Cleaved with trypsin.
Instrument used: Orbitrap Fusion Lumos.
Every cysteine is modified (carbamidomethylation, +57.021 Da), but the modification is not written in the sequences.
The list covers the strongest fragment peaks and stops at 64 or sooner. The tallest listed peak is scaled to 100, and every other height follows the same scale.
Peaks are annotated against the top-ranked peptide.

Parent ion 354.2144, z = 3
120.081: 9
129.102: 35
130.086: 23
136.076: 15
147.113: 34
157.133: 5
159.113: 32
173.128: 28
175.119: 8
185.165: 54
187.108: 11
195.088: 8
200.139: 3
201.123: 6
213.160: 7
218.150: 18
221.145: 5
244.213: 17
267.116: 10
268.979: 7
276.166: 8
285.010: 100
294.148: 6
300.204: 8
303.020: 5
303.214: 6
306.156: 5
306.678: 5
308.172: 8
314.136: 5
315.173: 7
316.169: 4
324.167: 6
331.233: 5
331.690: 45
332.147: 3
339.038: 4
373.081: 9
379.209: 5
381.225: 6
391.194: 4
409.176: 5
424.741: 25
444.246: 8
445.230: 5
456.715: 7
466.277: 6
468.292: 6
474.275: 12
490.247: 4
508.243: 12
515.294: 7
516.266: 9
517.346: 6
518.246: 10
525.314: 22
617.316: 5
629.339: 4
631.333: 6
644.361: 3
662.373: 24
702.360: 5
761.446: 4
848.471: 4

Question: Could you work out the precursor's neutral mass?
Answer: 1059.621 Da, obtained as 3 × (m/z − 1.00728).

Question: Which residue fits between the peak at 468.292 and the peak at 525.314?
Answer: A gap of 57.022 fits glycine (G), residue mass 57.021.

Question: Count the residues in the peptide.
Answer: Residues: 10.

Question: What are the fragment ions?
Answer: {"y(1)-H2O": 129.102, "y(1)-NH3": 130.086, "y(1)": 147.113, "a(2)": 185.165, "y(2)-H2O": 200.139, "y(2)-NH3": 201.123, "b(2)": 213.160, "y(2)": 218.150, "internal SVH-H2O": 306.156, "internal GHL": 308.172, "internal SVH": 324.167, "y(3)": 331.233, "y(6) 2+": 331.690, "internal HGH": 332.147, "internal GHLA": 379.209, "y(7) 2+": 381.225, "y(8) 2+": 424.741, "internal HGHL": 445.230, "y(4)": 468.292, "y(9) 2+": 474.275, "y(5)": 525.314, "y(6)": 662.373, "y(7)": 761.446, "y(8)": 848.471}

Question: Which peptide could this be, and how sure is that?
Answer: LVSVHGHLAK, 99%

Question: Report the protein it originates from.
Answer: Acetyl-CoA synthetase, putative (EHI_178960, C4LUV9), residues 316 to 325.

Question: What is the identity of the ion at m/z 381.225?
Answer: The ion y(7) 2+ accounts for m/z 381.225: the last 7 residues (VHGHLAK), charge 2+.